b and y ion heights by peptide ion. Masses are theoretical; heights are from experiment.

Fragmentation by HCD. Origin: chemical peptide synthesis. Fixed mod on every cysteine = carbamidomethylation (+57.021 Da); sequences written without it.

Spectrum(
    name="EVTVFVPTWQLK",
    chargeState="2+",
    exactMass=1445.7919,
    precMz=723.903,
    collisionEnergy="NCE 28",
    data=[(147.1128,20,"y(1)"),(229.1183,130,"b(2)"),(260.1969,20,"y(2)"),(330.1660,170,"b(3)"),(388.2554,30,"y(3)"),(429.2344,90,"b(4)"),(574.3348,30,"y(4)"),(576.3028,100,"b(5)"),(675.3824,50,"y(5)"),(772.4352,999,"y(6)"),(871.5036,320,"y(7)"),(1018.5720,599,"y(8)"),(1117.6405,110,"y(9)"),(1218.6881,150,"y(10)")]
)

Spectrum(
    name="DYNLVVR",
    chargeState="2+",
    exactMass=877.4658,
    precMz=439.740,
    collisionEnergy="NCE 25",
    data=[(175.1190,80,"y(1)"),(274.1874,200,"y(2)"),(279.0975,190,"b(2)"),(300.6950,10,"y(5)^2"),(373.2558,370,"y(3)"),(382.2267,20,"y(6)^2"),(393.1405,160,"b(3)"),(486.3398,330,"y(4)"),(506.2245,40,"b(4)"),(600.3828,999,"y(5)")]
)

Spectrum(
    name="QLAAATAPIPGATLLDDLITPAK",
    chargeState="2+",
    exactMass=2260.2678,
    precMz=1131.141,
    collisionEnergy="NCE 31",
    data=[(147.1128,130,"y(1)"),(218.1499,80,"y(2)"),(242.1499,519,"b(2)"),(313.1870,669,"b(3)"),(315.2027,559,"y(3)"),(384.2242,470,"b(4)"),(416.2504,340,"y(4)"),(455.2613,260,"b(5)"),(529.3344,80,"y(5)"),(556.3090,280,"b(6)"),(627.3461,180,"b(7)"),(642.4185,220,"y(6)"),(712.9034,200,"y(14)^2"),(724.3988,80,"b(8)"),(757.4454,230,"y(7)"),(837.4828,60,"b(9)"),(853.4904,40,"y(17)^2"),(872.4724,150,"y(8)"),(985.5565,100,"y(9)"),(991.5571,110,"b(11)"),(1010.5699,140,"y(21)^2"),(1098.6405,100,"y(10)"),(1199.6882,90,"y(11)"),(1270.7253,40,"y(12)"),(1424.7996,979,"y(14)"),(1537.8835,40,"y(15)"),(1634.9364,999,"y(16)"),(1705.9735,160,"y(17)"),(1807.0211,80,"y(18)"),(1878.0582,40,"y(19)")]
)

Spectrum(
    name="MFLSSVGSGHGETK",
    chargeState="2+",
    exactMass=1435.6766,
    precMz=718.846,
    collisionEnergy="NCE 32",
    data=[(147.1128,50,"y(1)"),(248.1605,130,"y(2)"),(279.1162,999,"b(2)"),(377.2031,10,"y(3)"),(386.6828,20,"y(8)^2"),(392.2002,210,"b(3)"),(434.2245,160,"y(4)"),(436.2170,20,"y(9)^2"),(479.2323,40,"b(4)"),(479.7331,60,"y(10)^2"),(523.2491,130,"y(11)^2"),(566.2643,10,"b(5)"),(571.2834,130,"y(5)"),(579.7911,140,"y(12)^2"),(628.3049,130,"y(6)"),(653.3253,60,"y(13)^2"),(715.3369,150,"y(7)"),(772.3584,769,"y(8)"),(871.4268,310,"y(9)"),(958.4589,440,"y(10)"),(1003.4666,20,"b(10)"),(1045.4908,899,"y(11)"),(1060.4880,10,"b(11)"),(1158.5750,460,"y(12)"),(1189.5306,30,"b(12)"),(1305.6433,70,"y(13)")]
)

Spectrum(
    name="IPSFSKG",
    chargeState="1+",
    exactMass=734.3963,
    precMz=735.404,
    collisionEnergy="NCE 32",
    data=[(204.1343,210,"y(2)"),(211.1441,220,"b(2)"),(291.1663,320,"y(3)"),(298.1761,230,"b(3)"),(438.2347,290,"y(4)"),(445.2445,200,"b(4)"),(525.2667,190,"y(5)"),(532.2766,260,"b(5)"),(622.3195,999,"y(6)"),(660.3715,410,"b(6)")]
)

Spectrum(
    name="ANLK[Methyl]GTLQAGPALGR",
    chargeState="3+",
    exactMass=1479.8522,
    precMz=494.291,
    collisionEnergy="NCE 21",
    data=[(186.0873,70,"b(2)"),(232.1404,80,"y(2)"),(257.1608,659,"y(5)^2"),(285.6715,340,"y(6)^2"),(300.1792,10,"b(6)^2"),(321.1901,100,"y(7)^2"),(345.2245,90,"y(3)"),(356.7213,80,"b(7)^2"),(385.2194,140,"y(8)^2"),(416.2616,100,"y(4)"),(420.7505,729,"b(8)^2"),(441.2820,10,"b(4)"),(456.2691,380,"b(9)^2"),(484.7798,400,"b(10)^2"),(513.3143,999,"y(5)"),(568.8248,40,"b(12)^2"),(570.3358,779,"y(6)"),(591.8513,30,"y(12)^2"),(599.3511,110,"b(6)"),(625.3668,10,"b(13)^2"),(641.3729,819,"y(7)"),(648.3933,60,"y(13)^2"),(712.4352,400,"b(7)"),(769.4315,100,"y(8)"),(840.4938,250,"b(8)"),(911.5309,160,"b(9)"),(968.5524,210,"b(10)")]
)

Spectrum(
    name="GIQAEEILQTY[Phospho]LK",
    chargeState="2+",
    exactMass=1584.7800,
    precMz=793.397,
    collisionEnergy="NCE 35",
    data=[(147.1128,270,"y(1)"),(171.1128,420,"b(2)"),(260.1969,210,"y(2)"),(299.1714,639,"b(3)"),(370.2085,170,"b(4)"),(499.2511,40,"b(5)"),(503.2265,689,"y(3)"),(604.2742,999,"y(4)"),(628.2937,120,"b(6)"),(732.3328,70,"y(5)"),(845.4169,899,"y(6)"),(958.5009,380,"y(7)"),(1087.5435,130,"y(8)"),(1216.5861,190,"y(9)"),(1287.6232,430,"y(10)")]
)

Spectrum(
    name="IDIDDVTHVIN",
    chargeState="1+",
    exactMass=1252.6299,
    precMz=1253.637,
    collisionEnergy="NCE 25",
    data=[(482.2722,180,"y(4)"),(583.3198,140,"y(5)"),(682.3882,40,"y(6)"),(797.4152,80,"y(7)"),(909.4312,430,"b(8)"),(1008.4996,999,"b(9)"),(1025.5262,90,"y(9)"),(1121.5837,709,"b(10)")]
)

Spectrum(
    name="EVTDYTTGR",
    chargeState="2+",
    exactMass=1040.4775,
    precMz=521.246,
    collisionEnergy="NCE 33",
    data=[(175.1190,120,"y(1)"),(229.1183,150,"b(2)"),(232.1404,90,"y(2)"),(299.1532,20,"y(5)^2"),(333.1881,250,"y(3)"),(407.1905,20,"y(7)^2"),(434.2358,599,"y(4)"),(597.2991,839,"y(5)"),(712.3260,500,"y(6)"),(813.3737,999,"y(7)")]
)

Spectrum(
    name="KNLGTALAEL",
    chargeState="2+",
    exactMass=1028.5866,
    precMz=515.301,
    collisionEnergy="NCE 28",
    data=[(132.1019,649,"y(1)"),(261.1445,180,"y(2)"),(293.1714,30,"b(6)^2"),(332.1816,90,"y(3)"),(349.7134,110,"b(7)^2"),(356.2292,90,"b(3)"),(385.2320,90,"b(8)^2"),(413.2507,20,"b(4)"),(445.2657,20,"y(4)"),(449.7533,20,"b(9)^2"),(514.2984,80,"b(5)"),(516.3028,20,"y(5)"),(585.3355,430,"b(6)"),(698.4196,809,"b(7)"),(769.4567,999,"b(8)"),(898.4993,799,"b(9)")]
)

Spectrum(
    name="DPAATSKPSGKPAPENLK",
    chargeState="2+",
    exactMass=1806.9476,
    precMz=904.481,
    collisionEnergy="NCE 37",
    data=[(147.1128,80,"y(1)"),(213.0870,250,"b(2)"),(260.1969,60,"y(2)"),(284.1241,999,"b(3)"),(355.1612,460,"b(4)"),(374.2398,150,"y(3)"),(456.2089,280,"b(5)"),(600.3351,769,"y(5)"),(671.3723,110,"y(6)"),(768.4250,649,"y(7)"),(846.9676,100,"y(17)^2"),(896.5200,70,"y(8)"),(953.5414,90,"y(9)"),(1040.5735,100,"y(10)"),(1137.6262,699,"y(11)"),(1265.7212,50,"y(12)"),(1352.7533,140,"y(13)")]
)